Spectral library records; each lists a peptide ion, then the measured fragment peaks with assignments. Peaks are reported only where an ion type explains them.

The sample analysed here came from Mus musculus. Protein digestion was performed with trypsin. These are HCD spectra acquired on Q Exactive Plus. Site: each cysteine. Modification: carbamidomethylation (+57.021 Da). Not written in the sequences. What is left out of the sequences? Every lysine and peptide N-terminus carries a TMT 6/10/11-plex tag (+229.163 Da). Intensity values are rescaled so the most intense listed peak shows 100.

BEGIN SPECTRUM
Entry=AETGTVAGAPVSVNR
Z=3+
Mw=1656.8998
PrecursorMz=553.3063
m/z;intensidad;asignación
102.055;32;E immonium
158.092;15;y1-17
175.118;50;y1
230.170;66;intact tag
272.135;19;y2-17
284.160;15;internal PVS
301.206;13;b1
336.197;23;y6^2
430.247;20;b2
475.261;57;y4
531.296;14;b3
574.329;25;y5
588.317;33;b4
661.371;22;a5
671.380;79;y6
689.364;100;b5
788.432;29;b6
799.439;43;y8
870.476;20;y9
916.490;15;b8
END SPECTRUM
P(correct): 99%

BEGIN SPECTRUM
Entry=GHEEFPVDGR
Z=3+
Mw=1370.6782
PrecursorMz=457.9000
m/z;intensidad;asignación
102.055;43;E immonium
110.072;17;H immonium
120.081;63;F immonium
158.092;13;y1-17
169.133;24;internal PV-28
175.119;25;y1
197.128;10;internal PV
212.629;27;b2^2
215.114;8;y2-17
230.170;45;intact tag
232.140;100;y2
241.082;6;internal EE-18
259.092;6;internal EE
272.148;19;y5^2
277.150;50;b3^2
287.192;15;b1
312.155;9;internal PVD
330.141;5;y3-17
332.666;5;b4-18^2
341.671;53;b4^2
347.167;21;y3
396.255;27;a2
415.206;7;b5^2
424.250;67;b2
446.236;18;y4
525.296;5;a3
543.288;54;y5
553.293;24;b3
654.340;8;a4
682.336;23;b4
690.357;11;y6
END SPECTRUM
P(correct): 99%

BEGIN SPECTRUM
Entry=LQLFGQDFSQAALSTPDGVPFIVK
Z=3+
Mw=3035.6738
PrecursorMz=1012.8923
m/z;intensidad;asignación
101.071;7;Q immonium
120.081;56;F immonium
186.087;6;internal GQ
200.102;6;internal QA
213.086;10;internal PD
216.097;13;internal SQ
217.133;12;internal PF-28
230.169;25;intact tag
235.107;11;internal FS
244.092;5;internal QD
245.128;25;internal PF
263.102;4;internal DF
270.107;28;internal PDG
271.139;4;internal QAA
287.134;11;internal SQA
301.113;17;internal GQD
343.253;10;b1
358.211;12;internal PFI
369.176;14;internal PDGV
376.274;49;y1
416.777;7;y5^2
448.181;7;internal FGQD
457.279;4;internal VPFI
471.312;22;b2
475.343;38;y2
556.399;3;a3
584.395;34;b3
588.426;19;y3
731.463;45;b4
735.495;6;y4
788.483;12;b5
832.546;100;y5
916.541;22;b6
988.635;12;y7
1031.568;46;b7
1178.637;16;b8
1200.715;31;y9
1247.657;5;b9-18
1265.666;9;b9
1388.793;4;y11
1393.728;6;b10
1464.766;5;b11
1535.799;4;b12
1536.802;5;b12 iso1
END SPECTRUM
P(correct): 99%

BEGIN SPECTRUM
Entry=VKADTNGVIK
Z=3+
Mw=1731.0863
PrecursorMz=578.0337
m/z;intensidad;asignación
230.169;100;intact tag
301.243;11;a1
329.238;8;b1
376.275;53;y1
436.782;58;b4^2
487.306;6;b5^2
489.358;31;y2
544.326;14;b6^2
572.029;9;precursor-18^3
572.360;21;precursor-17^3
572.838;30;b7^2
588.427;10;y3
622.372;20;b8^2
645.449;10;y4
678.913;8;b9^2
702.430;8;y9^2
860.538;11;y6
872.557;5;b4
1144.666;5;b7
END SPECTRUM
P(correct): 99%